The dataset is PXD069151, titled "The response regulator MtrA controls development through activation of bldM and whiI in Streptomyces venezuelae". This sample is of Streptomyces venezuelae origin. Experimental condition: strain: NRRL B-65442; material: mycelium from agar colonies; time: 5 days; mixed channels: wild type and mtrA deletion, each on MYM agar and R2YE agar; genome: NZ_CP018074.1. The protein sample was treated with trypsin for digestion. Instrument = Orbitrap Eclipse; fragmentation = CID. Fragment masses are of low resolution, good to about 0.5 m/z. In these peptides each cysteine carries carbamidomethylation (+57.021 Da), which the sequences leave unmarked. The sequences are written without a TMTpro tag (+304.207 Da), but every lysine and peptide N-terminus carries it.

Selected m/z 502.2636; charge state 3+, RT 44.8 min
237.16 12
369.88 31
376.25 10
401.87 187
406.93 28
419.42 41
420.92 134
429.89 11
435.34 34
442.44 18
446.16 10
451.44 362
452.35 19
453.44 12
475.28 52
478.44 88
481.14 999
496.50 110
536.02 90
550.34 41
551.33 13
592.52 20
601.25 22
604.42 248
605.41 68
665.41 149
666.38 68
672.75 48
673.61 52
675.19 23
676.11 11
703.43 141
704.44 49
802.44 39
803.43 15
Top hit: AVEVHN[+0.9840]DLM[+15.9949]R
Est. probability: 98%
Chemical formula: C57[13C]7H106N16[15N]2O21S | Calculated mass: 1503.7676 Da | Mass error: +0.9 ppm | Intensity explained: 58% | Cleavages seen: 6 of 9 | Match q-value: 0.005 | Observed mass: 1503.769 Da | Residues whose order the peaks leave open: A1-V2, L8-R10
Assignments: 401.87 = y6^2; 420.92 = b5^2; 435.34 = y3; 451.44 = y7^2; 475.28 = b2; 478.44 = b6^2; 496.50 = prec-H2O^3; 536.02 = b7^2; 550.34 = y4; 551.33 = y4 isotope; 604.42 = b3; 605.41 = b3 isotope; 665.41 = y5; 666.38 = y5 isotope; 703.43 = b4; 704.44 = b4 isotope; 802.44 = y6; 803.43 = y6 isotope